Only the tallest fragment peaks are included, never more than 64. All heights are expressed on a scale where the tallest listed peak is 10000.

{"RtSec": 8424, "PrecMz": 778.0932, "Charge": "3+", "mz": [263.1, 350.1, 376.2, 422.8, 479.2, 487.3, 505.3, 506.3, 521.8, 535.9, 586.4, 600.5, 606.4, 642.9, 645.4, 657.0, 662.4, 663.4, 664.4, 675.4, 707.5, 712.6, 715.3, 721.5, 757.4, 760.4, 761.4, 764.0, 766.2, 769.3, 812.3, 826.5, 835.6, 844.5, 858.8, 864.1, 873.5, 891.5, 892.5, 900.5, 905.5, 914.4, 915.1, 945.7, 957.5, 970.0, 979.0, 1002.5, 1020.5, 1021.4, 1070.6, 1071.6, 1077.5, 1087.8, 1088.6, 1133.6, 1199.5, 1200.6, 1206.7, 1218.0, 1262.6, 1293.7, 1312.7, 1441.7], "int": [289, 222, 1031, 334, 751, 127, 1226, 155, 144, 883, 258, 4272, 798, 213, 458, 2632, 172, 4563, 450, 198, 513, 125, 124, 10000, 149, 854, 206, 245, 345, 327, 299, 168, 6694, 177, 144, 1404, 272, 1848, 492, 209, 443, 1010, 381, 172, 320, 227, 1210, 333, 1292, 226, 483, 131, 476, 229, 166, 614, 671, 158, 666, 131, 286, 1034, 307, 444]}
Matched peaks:
y1 +K(+229.16) 376.2
y2 +E 505.3
y3 +T 606.4
y4 +G 663.4
y6 +ID 891.5
y7 +E 1020.5
y8 +I 1133.6
y9 +E 1262.6
b3 +(+229.16)-REA 586.4
b4 +E 715.3
b5^2+ +E 422.8
b6 +L 957.5
b6^2+ 479.2
b7 +I 1070.6
b7^2+ 535.9
b8 +E 1199.5
b8^2+ 600.5
b9 +I 1312.7
b9^2+ 657.0
b10 +E 1441.7
b10^2+ 721.5
b12^2+ +ID 835.6
b13^2+ +G 864.1
b14^2+ +T 914.4
b15^2+ +E 979.0
y4-H2O 645.4
y5-H2O 760.4
y6-H2O 873.5
y7-H2O 1002.5
y14-H2O^2+ 900.5
b14-H2O^2+ 905.5
b15-H2O^2+ 970.0
y2 isotope 506.3
y4 isotope 664.4
y6 isotope 892.5
y7 isotope 1021.4
b7 isotope 1071.6
b8 isotope 1200.6
Candidate: (+229.16)-REAEELIEIEIDGTEK(+229.16) (0.99)
Molecular formula: C95[13C]8H172N22[15N]2O36 | Error: +0.1 ppm | Intensity explained: 87% | Bond coverage: 12 of 15 | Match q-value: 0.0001 | Taxon: Homo sapiens | Order not fixed by the main ion series: R1-A3, I11-D12

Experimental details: The origin of the sample is Homo sapiens. Conditions of this sample: run type: fraction series; strain: Jurkat; material: cells; health: T-cell acute lymphoblastic leukemia cell line; time: 4 hours; tmt channels: vehicle (DMSO) x3, ALV1 1 µM, ALV2 1 µM; fraction: 6. Proteolytic enzyme: trypsin. Acquisition: CID on Orbitrap Fusion Lumos. Fragments were measured at unit resolution, so match them within 0.5 m/z.